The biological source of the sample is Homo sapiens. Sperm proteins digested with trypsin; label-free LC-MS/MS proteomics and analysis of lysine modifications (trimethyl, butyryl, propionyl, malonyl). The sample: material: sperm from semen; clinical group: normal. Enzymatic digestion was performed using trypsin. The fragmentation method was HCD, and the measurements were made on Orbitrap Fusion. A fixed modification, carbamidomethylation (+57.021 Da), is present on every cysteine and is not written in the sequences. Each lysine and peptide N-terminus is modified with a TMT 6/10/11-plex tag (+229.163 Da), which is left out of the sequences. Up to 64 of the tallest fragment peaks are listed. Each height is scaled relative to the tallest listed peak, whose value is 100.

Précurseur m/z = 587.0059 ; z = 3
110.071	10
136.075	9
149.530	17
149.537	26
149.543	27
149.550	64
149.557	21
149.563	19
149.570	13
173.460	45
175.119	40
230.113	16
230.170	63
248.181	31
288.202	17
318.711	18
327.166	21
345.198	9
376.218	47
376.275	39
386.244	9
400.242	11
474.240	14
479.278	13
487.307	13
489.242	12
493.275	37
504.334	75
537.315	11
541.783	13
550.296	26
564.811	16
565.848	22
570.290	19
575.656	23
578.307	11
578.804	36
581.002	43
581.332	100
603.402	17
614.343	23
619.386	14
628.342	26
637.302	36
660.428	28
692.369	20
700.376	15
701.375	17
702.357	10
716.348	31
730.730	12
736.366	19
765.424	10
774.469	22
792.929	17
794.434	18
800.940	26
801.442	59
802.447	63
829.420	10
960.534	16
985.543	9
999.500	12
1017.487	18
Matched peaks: 376.275 (y(1)); 504.334 (y(2)); 603.402 (y(3)); 660.428 (y(4)); 774.469 (y(5)); 960.534 (y(7)); 318.711 (b(3)++); 400.242 (b(4)++); 985.543 (b(6)); 493.275 (b(6)++); 550.296 (b(7)++); 578.804 (b(8)++); 628.342 (b(9)++); 692.369 (b(10)++); 487.307 (y(2)-NH3); 619.386 (b(3)-NH3); 541.783 (b(7)-NH3++); 570.290 (b(8)-NH3++); 581.002 (prec-H2O+++); 581.332 (prec-NH3+++); 110.071 (H immonium); 136.075 (Y immonium); 230.170 (cleaved tag)
Top hit: RLHYGENGVQK
How sure: near certain
Molecular formula: C72[13C]8H129N21[15N]2O21; Share of listed intensity explained: 41%; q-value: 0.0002; Protein: Semenogelin-1 (SEMG1, P04279); Species: Homo sapiens; Order taken from the database: R1-H3, G5-E6
Further peaks fit a co-eluting peptide: DEYPPPAR [z=2] - 175.119 (y(1)); 474.240 (b(2)); 537.315 (y(5)); 637.302 (b(3)); 700.376 (y(6)); 829.420 (y(7)); 999.500 (b(7))